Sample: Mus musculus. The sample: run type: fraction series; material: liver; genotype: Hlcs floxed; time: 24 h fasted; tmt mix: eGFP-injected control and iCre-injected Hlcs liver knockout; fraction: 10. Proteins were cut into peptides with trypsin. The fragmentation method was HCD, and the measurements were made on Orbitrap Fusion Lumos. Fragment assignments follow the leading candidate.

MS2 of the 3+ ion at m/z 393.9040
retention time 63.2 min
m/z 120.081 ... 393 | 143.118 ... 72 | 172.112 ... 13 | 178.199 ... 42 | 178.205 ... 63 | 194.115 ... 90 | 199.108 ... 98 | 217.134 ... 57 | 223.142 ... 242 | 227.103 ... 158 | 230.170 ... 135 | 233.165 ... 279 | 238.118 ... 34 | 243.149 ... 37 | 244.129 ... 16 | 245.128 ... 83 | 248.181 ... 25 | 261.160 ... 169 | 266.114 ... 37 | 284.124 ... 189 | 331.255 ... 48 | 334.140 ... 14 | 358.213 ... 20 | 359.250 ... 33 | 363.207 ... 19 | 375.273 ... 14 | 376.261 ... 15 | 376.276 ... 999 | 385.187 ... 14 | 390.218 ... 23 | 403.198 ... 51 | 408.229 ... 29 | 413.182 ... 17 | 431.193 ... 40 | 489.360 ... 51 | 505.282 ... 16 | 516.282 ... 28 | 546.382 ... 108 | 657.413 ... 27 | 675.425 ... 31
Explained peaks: y1 376.276 | y2 489.360 | y3 546.382 | y4 675.425 | b2 261.160 | b3 408.229 | b4 505.282 | y1-NH3 359.250 | y4-H2O 657.413 | b2-H2O 243.149 | b3-H2O 390.218 | a2 233.165 | int PE-CO 199.108 | int FP-CO 217.134 | int PE 227.103 | int FP 245.128 | int PEG-H2O 266.114 | int PEG 284.124 | int LFP 358.213 | int FPEG 431.193 | imm(F) 120.081 | cleaved tag 230.170
Candidates, best first: {"FLFPEGIK(+229.16)": "99%"}
Mods: a TMT 6/10/11-plex tag on K8; Elemental formula: C56[13C]4H91N10[15N]O13; Monoisotopic mass: 1178.6902 Da; Explained intensity: 79%; Backbone bonds with an ion: 6 of 7; Measured neutral mass: 1178.690 Da